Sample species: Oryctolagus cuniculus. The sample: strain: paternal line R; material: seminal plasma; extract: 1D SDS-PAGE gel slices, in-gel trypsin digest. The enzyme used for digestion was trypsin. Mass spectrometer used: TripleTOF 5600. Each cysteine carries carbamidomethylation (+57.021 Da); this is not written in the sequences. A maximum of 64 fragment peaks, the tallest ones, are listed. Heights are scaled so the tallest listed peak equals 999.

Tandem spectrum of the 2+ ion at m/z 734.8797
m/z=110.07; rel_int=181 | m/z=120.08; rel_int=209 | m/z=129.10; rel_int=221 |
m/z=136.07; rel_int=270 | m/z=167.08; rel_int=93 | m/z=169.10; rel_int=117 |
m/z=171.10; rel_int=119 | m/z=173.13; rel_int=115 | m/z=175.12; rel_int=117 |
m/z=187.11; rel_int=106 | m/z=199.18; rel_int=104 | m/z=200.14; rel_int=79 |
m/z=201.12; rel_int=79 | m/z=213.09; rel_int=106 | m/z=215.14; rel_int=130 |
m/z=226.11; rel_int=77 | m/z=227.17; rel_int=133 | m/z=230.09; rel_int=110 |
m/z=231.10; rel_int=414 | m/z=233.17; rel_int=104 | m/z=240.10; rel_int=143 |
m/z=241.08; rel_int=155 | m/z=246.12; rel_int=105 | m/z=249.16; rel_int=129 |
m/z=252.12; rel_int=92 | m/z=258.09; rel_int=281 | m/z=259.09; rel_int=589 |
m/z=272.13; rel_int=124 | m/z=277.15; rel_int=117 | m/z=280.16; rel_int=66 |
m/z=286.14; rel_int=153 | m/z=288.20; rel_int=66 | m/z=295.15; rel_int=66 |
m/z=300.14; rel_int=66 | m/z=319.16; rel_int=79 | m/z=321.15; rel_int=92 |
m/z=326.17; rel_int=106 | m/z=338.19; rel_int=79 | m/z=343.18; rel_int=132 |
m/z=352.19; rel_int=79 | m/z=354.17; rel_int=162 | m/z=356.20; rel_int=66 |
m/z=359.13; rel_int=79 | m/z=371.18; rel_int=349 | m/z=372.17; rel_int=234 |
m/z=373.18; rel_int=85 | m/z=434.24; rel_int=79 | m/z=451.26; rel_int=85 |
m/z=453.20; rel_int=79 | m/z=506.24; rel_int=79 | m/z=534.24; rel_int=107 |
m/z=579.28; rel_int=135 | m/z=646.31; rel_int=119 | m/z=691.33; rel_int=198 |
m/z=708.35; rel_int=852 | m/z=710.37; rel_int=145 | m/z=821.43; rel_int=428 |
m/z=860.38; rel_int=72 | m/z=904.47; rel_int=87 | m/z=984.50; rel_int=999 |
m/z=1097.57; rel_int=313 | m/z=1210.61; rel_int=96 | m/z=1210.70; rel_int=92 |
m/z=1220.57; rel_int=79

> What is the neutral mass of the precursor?
First m/z − 1.00728, then × 2: 1467.745 Da.

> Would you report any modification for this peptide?
Negative.

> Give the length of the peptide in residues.
Length: 11 residues.

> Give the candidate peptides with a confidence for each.
EEIIYLPCIYR
Estimated probability: 99%
Not ruled out: -

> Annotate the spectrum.
* 984.50 = y7
* 708.35 = y5
* 259.09 = b2
* 821.43 = y6
* 231.10 = a2
* 371.18 = internal LPC
* 1097.57 = y8
* 258.09 = internal PC
* 136.07 = immonium Y
* 691.33 = y5-NH3
* 354.17 = b3-H2O
* 241.08 = b2-H2O
* 175.12 = y1
* 277.15 = internal IY
* 534.24 = internal YLPC
* 321.15 = y2-NH3
* 451.26 = y3
* 338.19 = y2
* 434.24 = y3-NH3

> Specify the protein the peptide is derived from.
Methanethiol oxidase (SELENBP1, A0A5F9D1J7), residues 49 to 59.